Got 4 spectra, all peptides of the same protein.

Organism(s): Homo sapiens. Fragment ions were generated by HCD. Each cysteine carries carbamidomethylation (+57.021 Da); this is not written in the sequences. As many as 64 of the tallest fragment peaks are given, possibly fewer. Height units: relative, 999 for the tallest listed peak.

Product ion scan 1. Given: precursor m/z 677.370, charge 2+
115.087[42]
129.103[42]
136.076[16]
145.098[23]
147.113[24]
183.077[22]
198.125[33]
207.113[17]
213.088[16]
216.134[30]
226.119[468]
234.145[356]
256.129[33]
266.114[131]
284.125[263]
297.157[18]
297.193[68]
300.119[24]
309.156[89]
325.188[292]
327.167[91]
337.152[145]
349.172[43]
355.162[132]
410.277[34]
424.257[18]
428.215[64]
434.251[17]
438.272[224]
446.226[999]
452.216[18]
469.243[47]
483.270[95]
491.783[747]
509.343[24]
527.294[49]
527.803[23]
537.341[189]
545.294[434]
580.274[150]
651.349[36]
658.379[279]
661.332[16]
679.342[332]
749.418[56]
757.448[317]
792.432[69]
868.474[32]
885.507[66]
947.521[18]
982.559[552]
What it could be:
#1 QATAPQVIVPDSK: 99%
Fragment matches: {"y1-H2O+": 129.103, "y1+": 147.113, "b2-NH3+": 183.077, "internal PQ-CO": 198.125, "internal PD": 213.088, "y2-H2O+": 216.134, "internal PQ": 226.119, "y2+": 234.145, "b3-NH3+": 284.125, "internal APQ": 297.157, "internal PDS": 300.119, "internal PQV": 325.188, "y3+": 349.172, "b4-NH3+": 355.162, "y4-H2O+": 428.215, "y8-H2O++": 434.251, "internal PQVI": 438.272, "y4+": 446.226, "b5-NH3+": 452.216, "b5+": 469.243, "y9-NH3++": 483.270, "y9++": 491.783, "internal PQVIV": 537.341, "y5+": 545.294, "b6-NH3+": 580.274, "y6+": 658.379, "b7-NH3+": 679.342, "y7+": 757.448, "b8-NH3+": 792.432, "y8-NH3+": 868.474, "y8+": 885.507, "y9+": 982.559}

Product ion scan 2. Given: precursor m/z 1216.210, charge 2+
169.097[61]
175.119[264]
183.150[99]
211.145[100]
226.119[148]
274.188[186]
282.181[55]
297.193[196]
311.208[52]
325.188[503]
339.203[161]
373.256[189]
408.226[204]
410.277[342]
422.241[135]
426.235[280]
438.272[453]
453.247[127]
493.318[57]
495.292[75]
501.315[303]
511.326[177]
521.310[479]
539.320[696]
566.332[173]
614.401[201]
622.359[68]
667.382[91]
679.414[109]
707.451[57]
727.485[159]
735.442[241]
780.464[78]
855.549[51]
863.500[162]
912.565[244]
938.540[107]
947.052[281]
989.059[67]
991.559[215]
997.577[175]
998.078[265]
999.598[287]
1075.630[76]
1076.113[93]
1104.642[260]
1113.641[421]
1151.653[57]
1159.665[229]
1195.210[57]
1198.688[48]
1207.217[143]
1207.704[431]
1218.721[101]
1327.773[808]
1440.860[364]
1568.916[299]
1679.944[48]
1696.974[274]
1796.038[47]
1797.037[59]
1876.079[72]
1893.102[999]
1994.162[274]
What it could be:
#1 LPAGVTPVQQILTNSGQLLQVVR: 99%
Fragment matches: {"internal PA": 169.097, "y1+": 175.119, "a2+": 183.150, "b2+": 211.145, "internal PAG": 226.119, "y2+": 274.188, "b3+": 282.181, "a4+": 311.208, "internal PVQ": 325.188, "b4+": 339.203, "y3+": 373.256, "a5+": 410.277, "internal TPVQ": 426.235, "b5+": 438.272, "internal PVQQ": 453.247, "y4+": 501.315, "a6+": 511.326, "b6-H2O+": 521.310, "b6+": 539.320, "internal PVQQI": 566.332, "y5+": 614.401, "internal PVQQIL": 679.414, "a8+": 707.451, "y6+": 727.485, "b8+": 735.442, "y7+": 855.549, "b9+": 863.500, "y8+": 912.565, "y17-NH3++": 938.540, "y17++": 947.052, "y18-NH3++": 989.059, "b10+": 991.559, "y18++": 997.577, "y18++ 13C": 998.078, "y9+": 999.598, "y20++": 1075.630, "b11+": 1104.642, "y10+": 1113.641, "y22++": 1159.665, "parent-NH3++": 1207.704, "y12+": 1327.773, "y13+": 1440.860, "y14+": 1568.916, "y15-NH3+": 1679.944, "y15+": 1696.974, "y16+": 1796.038, "y16+ 13C": 1797.037, "y17-NH3+": 1876.079, "y17+": 1893.102, "y18+": 1994.162}

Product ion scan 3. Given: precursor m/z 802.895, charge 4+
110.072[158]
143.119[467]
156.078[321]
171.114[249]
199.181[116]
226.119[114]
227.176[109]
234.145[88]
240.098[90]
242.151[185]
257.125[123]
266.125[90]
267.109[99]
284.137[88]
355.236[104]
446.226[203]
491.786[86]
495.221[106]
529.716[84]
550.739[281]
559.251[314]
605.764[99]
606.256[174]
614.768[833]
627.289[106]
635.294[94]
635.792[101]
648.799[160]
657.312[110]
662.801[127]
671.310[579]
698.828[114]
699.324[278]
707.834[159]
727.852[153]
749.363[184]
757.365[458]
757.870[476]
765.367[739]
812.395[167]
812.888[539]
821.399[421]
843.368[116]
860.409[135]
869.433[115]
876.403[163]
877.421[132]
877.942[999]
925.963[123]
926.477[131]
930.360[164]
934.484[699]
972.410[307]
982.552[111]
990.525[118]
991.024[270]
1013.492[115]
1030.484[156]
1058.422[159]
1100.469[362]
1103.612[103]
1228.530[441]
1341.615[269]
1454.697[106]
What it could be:
#1 AVDGFHSEEQQLLLQVQQQHQPQQQQH: 99%
Fragment matches: {"imm(H)": 110.072, "a2+": 143.119, "y1+": 156.078, "b2+": 171.114, "internal LL-CO": 199.181, "internal QP": 226.119, "internal LL": 227.176, "internal QL": 242.151, "internal QQ": 257.125, "y2-H2O+": 266.125, "y2-NH3+": 267.109, "y2+": 284.137, "internal QLL": 355.236, "b10++": 550.739, "b11-H2O++": 605.764, "b11-NH3++": 606.256, "b11++": 614.768, "b6+": 627.289, "y10-NH3++": 635.294, "y10-NH3++ 13C": 635.792, "b12-NH3++": 662.801, "b12++": 671.310, "y11-NH3++": 699.324, "y11++": 707.834, "b13++": 727.852, "y12++": 757.365, "y12++ 13C": 757.870, "y6+": 765.367, "y13-NH3++": 812.888, "y13++": 821.399, "b8+": 843.368, "y14-NH3++": 869.433, "y7-NH3+": 876.403, "y14++": 877.942, "y15-NH3++": 925.963, "y15++": 934.484, "b9+": 972.410, "y16++": 991.024, "y25+++": 1013.492, "y8+": 1030.484, "b10+": 1100.469, "b11+": 1228.530, "b12+": 1341.615, "b13+": 1454.697}

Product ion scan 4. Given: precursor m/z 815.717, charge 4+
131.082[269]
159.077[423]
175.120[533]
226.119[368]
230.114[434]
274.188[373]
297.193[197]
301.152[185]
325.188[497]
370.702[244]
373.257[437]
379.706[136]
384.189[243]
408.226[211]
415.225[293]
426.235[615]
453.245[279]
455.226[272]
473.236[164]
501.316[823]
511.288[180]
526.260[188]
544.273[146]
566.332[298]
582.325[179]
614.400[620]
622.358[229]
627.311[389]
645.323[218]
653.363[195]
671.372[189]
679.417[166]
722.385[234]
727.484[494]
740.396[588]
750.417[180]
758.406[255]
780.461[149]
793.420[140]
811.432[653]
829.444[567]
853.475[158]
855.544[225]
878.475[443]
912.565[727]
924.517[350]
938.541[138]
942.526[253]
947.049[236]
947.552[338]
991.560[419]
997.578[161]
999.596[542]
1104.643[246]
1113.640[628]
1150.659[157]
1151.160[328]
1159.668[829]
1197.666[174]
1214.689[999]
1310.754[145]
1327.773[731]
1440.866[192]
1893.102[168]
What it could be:
#1 SAAATAATLALPAGVTPVQQILTNSGQLLQVVR: 99%
Fragment matches: {"a2+": 131.082, "b2+": 159.077, "y1+": 175.120, "internal PAG": 226.119, "b3+": 230.114, "y2+": 274.188, "b4+": 301.152, "internal PVQ": 325.188, "y3+": 373.257, "b5-H2O+": 384.189, "internal TPVQ": 426.235, "internal PVQQ": 453.245, "b6-H2O+": 455.226, "b6+": 473.236, "y4+": 501.316, "b7-H2O+": 526.260, "b7+": 544.273, "internal PVQQI": 566.332, "y5+": 614.400, "b8-H2O+": 627.311, "b8+": 645.323, "internal PVQQIL": 679.417, "y6+": 727.484, "b9-H2O+": 740.396, "b9+": 758.406, "b10-H2O+": 811.432, "b10+": 829.444, "y7+": 855.544, "y8+": 912.565, "b11-H2O+": 924.517, "y17-NH3++": 938.541, "b11+": 942.526, "y17++": 947.049, "y17++ 13C": 947.552, "y18++": 997.578, "y9+": 999.596, "y10+": 1113.640, "y22-H2O++": 1150.659, "y22-NH3++": 1151.160, "y22++": 1159.668, "y11-NH3+": 1197.666, "y11+": 1214.689, "y12-NH3+": 1310.754, "y12+": 1327.773, "y13+": 1440.866, "y17+": 1893.102}

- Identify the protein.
  Transcription initiation factor IIA subunit 1 (GTF2A1, P52655).

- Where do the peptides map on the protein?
  AVDGFHSEEQQLLLQVQQQHQPQQQQH (55-81), QATAPQVIVPDSK (112-124), SAAATAATLALPAGVTPVQQILTNSGQLLQVVR (135-167), LPAGVTPVQQILTNSGQLLQVVR (145-167).

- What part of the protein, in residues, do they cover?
  Out of 376 residues, 73; that is 19%.